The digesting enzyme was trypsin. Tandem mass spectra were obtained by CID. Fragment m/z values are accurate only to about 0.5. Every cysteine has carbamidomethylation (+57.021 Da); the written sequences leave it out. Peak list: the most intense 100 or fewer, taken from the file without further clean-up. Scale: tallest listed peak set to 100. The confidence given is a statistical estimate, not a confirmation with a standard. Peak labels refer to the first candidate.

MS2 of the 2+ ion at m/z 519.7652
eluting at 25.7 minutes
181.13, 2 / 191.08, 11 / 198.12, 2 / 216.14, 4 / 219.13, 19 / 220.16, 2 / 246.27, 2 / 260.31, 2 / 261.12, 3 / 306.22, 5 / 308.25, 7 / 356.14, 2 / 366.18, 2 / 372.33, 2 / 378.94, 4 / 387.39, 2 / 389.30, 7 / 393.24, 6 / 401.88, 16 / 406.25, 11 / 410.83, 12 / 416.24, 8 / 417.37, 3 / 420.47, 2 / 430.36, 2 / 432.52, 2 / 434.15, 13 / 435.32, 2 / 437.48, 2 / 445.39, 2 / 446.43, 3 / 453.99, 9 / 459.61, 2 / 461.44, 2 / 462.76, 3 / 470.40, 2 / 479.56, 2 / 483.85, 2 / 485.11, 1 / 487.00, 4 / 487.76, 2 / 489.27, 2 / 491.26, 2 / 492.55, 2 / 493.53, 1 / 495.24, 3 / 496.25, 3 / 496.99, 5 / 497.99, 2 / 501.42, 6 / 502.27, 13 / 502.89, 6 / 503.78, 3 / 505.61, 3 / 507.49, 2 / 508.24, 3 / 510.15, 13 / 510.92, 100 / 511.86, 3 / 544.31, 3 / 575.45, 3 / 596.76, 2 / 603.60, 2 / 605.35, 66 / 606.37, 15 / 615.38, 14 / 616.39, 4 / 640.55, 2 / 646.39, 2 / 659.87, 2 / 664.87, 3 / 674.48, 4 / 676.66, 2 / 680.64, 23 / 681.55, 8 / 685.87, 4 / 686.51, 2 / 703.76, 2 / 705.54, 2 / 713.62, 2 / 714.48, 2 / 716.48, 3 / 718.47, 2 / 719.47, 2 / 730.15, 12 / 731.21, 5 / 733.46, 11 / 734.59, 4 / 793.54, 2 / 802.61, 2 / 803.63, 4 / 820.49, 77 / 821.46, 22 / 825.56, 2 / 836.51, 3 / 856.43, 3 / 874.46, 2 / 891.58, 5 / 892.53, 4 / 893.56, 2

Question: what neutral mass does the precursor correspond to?
Result 1037.516 Da; calc: (m/z − 1.00728) × 2.

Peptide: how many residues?
A total of 9 residues.

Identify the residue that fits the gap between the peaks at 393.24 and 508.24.
gap=115.00; residue=aspartate (D); residue mass=115.03

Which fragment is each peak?
a2 at 191.08; b2 at 219.13; b3 at 306.22; y3 at 393.24; y7-H2O²⁺ at 401.88; a4 at 406.25; y7²⁺ at 410.83; b4-H2O at 416.24; b4-H2O 13C at 417.37; b4 at 434.15; b4 13C at 435.32; y4 at 508.24; prec-H2O²⁺ at 510.92; y5 at 605.35; y5 13C at 606.37; y6 at 733.46; y6 13C at 734.59; y7 at 820.49; y7 13C at 821.46

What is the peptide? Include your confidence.
1) FASQPDFVK: 99%

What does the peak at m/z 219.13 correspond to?
That peak, m/z 219.13, is b2: the first 2 residues (FA), charge 1+.

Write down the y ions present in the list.
y3, y4, y5, y6 and y7.

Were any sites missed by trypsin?
Missed cleavages: none.